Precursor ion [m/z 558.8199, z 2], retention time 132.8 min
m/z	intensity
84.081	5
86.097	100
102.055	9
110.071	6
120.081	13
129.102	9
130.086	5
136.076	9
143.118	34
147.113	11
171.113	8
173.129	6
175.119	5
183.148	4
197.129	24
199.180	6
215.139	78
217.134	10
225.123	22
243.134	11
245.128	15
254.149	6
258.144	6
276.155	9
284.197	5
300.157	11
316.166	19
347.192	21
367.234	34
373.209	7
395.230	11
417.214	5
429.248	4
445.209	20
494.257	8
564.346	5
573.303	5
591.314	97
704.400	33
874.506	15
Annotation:
  84.08 K-NH3 immonium
  86.10 L/I immonium
  102.06 a1
  120.08 F immonium
  129.10 y1-H2O
  130.09 y1-NH3
  143.12 int LG-CO
  147.11 y1
  171.11 int LG
  215.14 a2
  217.13 int PF-CO
  225.12 b2-H2O
  243.13 b2
  245.13 int PF
  258.14 y2-H2O
  276.16 y2
  284.20 int LGI
  300.16 b3
  316.17 int PFA
  347.19 y3
  395.23 b4-H2O
  429.25 int IPFA
  445.21 int PFAE
  494.26 y4
  573.30 y5-H2O
  591.31 y5
  704.40 y6
  874.51 y8
Peptide: ELGIIPFAEK (confident)
Mods: none | Error: +2.3 ppm | Explained intensity: 84% | Cleavages seen: 8 of 9 | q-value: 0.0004 | Measured neutral mass: 1115.625 Da | Order not fixed by the main ion series: E1-L2

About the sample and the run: Species listed for the study: Caenorhabditis elegans and Homo sapiens. Protease used: trypsin. The instrument was Q Exactive HF, and the fragmentation method was HCD.